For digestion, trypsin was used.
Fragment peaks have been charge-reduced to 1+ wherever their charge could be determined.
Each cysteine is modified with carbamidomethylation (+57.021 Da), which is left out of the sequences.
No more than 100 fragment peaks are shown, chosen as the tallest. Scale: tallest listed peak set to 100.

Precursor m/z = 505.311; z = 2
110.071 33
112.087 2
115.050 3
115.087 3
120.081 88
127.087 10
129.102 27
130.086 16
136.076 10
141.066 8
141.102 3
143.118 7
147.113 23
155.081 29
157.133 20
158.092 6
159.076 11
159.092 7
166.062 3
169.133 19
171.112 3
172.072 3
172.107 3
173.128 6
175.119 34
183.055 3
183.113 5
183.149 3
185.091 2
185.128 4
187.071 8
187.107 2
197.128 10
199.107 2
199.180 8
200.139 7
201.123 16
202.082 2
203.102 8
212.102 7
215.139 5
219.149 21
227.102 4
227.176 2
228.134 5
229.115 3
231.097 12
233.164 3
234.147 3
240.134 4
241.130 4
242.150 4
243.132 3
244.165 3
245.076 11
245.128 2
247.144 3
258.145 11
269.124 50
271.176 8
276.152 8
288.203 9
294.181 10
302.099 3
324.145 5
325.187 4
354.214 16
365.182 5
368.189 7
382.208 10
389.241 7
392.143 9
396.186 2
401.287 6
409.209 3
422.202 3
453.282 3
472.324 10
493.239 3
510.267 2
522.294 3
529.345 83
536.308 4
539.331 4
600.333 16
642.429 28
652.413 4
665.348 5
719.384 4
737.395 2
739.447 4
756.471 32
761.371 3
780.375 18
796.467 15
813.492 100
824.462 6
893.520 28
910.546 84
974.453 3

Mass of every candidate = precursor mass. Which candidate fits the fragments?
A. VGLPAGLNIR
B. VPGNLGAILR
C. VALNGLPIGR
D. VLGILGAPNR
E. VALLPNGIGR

B fits best. The b and y ions that match come to 3 for A, 11 for B, 3 for C, 2 for D and 3 for E.

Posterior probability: 99%
Ion assignments:
112.087: R-NH3 immonium
127.087: int(PG-CO)
143.118: int(LG-CO)
155.081: int(PG)
157.133: int(AI-CO)
158.092: y1-NH3
169.133: a2
171.112: int(LG)
172.072: int(GN)
175.119: y1
185.128: int(AI)
197.128: b2
199.180: int(IL-CO)
200.139: int(NL-CO)
227.176: int(IL)
228.134: int(NL)
242.150: int(LGA)
269.124: int(PGN)
271.176: y2-NH3
288.203: y2
368.189: b4
382.208: int(PGNL)
401.287: y3
472.324: y4
510.267: int(PGNLGA)
529.345: y5
642.429: y6
739.447: y7-NH3
756.471: y7
796.467: y8-NH3
813.492: y8
893.520: y9-NH3
910.546: y9